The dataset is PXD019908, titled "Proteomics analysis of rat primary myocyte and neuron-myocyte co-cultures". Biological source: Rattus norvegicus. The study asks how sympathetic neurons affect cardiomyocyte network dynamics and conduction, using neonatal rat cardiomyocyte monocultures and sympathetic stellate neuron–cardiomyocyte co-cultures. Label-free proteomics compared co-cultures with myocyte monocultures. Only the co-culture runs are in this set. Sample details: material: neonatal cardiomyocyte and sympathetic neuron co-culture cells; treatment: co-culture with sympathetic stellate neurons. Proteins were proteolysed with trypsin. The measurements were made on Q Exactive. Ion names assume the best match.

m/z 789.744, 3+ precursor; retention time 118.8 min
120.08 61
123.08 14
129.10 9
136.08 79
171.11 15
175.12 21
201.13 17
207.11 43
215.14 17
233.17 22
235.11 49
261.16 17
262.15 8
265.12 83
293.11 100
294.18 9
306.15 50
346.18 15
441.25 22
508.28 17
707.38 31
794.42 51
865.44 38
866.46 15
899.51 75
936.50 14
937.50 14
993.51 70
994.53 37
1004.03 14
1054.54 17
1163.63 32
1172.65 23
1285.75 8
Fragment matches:
y1 175.12
y2 262.15
y4 508.28
y6 707.38
y7 794.42
y8 865.44
y9 936.50
y10 993.51
y12 1163.63
b2 235.11
b3 306.15
a2 207.11
int AV 171.11
int SI 201.13
int TL 215.14
imm. F 120.08
y9 M+1 937.50
Peptide: SFAVGTLAESIQGLGAASAQFVSR (prob. 90%)
Formula: C104H167N29O34 | Theoretical neutral mass: 2366.2230 Da | From protein: Importin 4 (Predicted), isoform CRA_b (Ipo4, A6KH24) | Organism: Rattus norvegicus